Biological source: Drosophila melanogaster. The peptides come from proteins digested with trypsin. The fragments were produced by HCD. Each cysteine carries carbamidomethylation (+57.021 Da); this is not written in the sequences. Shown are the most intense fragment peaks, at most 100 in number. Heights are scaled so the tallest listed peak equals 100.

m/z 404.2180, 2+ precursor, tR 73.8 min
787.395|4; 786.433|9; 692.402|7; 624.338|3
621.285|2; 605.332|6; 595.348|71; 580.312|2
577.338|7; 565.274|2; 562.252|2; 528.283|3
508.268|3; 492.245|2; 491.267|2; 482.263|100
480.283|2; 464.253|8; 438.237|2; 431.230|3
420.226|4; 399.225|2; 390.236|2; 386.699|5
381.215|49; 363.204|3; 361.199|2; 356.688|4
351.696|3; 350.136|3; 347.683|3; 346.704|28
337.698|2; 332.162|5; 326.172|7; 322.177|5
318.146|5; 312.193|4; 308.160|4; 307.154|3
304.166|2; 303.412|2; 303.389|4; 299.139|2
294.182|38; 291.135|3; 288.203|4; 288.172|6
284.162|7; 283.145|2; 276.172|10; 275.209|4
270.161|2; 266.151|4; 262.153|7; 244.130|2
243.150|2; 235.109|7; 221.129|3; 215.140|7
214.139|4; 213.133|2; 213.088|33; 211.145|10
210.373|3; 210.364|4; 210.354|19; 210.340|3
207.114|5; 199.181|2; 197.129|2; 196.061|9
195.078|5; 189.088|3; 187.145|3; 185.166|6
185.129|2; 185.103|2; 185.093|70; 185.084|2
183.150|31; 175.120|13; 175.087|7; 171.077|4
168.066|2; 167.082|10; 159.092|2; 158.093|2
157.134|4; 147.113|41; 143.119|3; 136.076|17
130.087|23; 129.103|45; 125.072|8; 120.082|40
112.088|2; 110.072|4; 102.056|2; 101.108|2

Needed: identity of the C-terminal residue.
K = lysine.

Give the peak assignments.
101.108 [imm(K)], 120.082 [imm(F)], 129.103 [y1-H2O], 130.087 [y1-NH3], 147.113 [y1], 171.077 [int(TS-H2O)], 183.150 [int(PI-CO)], 185.093 [a2], 187.145 [int(IT-CO)], 189.088 [int(TS)], 195.078 [b2-H2O], 197.129 [int(IT-H2O)], 207.114 [int(SF-CO)], 211.145 [int(PI)], 213.088 [b2], 215.140 [int(IT)], 235.109 [int(SF)], 276.172 [y2-H2O], 294.182 [y2], 308.160 [b3-H2O], 312.193 [int(PIT)], 326.172 [b3], 337.698 [y6-H2O(2+)], 346.704 [y6(2+)], 363.204 [y3-H2O], 381.215 [y3], 399.225 [int(PITS)], 464.253 [y4-H2O], 482.263 [y4], 577.338 [y5-H2O], 595.348 [y5], 692.402 [y6]

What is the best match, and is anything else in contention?
DPITSFK
Conf.: 99%
Also possible: nothing close

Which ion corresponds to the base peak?
The ion y4 gives the peak at m/z 482.263; it corresponds to the last 4 residues (TSFK), charge 1+.

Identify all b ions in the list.
b2 and b3.

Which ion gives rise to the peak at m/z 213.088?
The peak at m/z 213.088 belongs to b2, i.e. the first 2 residues (DP), charge 1+.